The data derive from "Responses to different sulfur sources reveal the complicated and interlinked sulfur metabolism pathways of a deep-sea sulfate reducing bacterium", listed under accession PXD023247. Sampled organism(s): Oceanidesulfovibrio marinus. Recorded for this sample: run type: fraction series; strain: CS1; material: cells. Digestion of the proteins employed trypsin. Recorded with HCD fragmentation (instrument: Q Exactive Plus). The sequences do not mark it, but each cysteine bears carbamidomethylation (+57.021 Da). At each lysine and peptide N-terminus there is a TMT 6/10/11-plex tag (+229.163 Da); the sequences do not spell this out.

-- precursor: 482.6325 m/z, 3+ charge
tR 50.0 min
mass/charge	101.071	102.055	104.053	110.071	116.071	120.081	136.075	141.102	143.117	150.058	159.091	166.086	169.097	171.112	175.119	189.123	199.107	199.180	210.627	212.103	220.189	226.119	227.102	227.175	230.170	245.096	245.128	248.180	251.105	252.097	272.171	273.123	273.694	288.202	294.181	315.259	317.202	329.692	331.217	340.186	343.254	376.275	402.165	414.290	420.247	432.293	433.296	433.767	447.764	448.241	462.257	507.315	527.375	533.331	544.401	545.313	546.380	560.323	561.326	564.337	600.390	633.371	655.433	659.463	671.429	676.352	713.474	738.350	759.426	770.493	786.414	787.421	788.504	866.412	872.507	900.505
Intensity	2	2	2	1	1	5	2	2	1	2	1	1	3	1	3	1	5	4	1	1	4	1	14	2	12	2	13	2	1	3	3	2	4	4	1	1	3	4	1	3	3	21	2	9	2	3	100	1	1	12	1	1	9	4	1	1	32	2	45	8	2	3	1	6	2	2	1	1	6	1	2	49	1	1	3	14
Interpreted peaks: 376.275 is y1; 433.296 is y2; 546.380 is y3; 273.694 is y3(2+); 659.463 is y4; 788.504 is y5; 317.202 is b1; 448.241 is b2; 561.326 is b3; 787.421 is b5; 900.505 is b6; 770.493 is y5-H2O; 420.247 is a2; 533.331 is a3; 759.426 is a5; 872.507 is a6; 143.117 is internal-LG-CO; 171.112 is internal-LG; 199.107 is internal-PE-CO; 199.180 is internal-LL-CO; 227.102 is internal-PE; 227.175 is internal-LL; 340.186 is internal-LPE; 102.055 is imm(E); 104.053 is imm(M); 230.170 is tag ion
Likeliest peptide: SMLPELLGK
Posterior probability: 99%
Theoretical neutral mass: 1444.8729 Da
Precursor mass error: +1.9 ppm
Explained intensity: 72%
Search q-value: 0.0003
Precursor neutral mass: 1444.876 Da
Order taken from the database: none